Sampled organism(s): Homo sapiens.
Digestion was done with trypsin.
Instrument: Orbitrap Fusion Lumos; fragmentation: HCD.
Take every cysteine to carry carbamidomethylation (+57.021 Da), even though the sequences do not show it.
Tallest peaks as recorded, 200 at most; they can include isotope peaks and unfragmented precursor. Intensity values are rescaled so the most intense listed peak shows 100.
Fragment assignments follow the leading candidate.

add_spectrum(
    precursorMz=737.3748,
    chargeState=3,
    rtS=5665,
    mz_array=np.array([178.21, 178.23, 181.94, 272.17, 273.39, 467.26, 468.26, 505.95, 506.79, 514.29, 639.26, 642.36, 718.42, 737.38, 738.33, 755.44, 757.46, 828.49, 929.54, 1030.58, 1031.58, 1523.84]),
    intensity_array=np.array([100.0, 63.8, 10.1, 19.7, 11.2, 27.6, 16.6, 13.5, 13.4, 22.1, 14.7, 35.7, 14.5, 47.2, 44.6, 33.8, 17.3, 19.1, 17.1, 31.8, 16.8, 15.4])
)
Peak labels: 272.17 -> y2 +PR, 514.29 -> y4 +IE, 642.36 -> y5 +Q, 755.44 -> y6 +L, 737.38 -> precursor+++
Top hit: DYK[GG]SSFADISNLLQIEPR (prob. 60%)
Precursor neutral mass: 2209.103 Da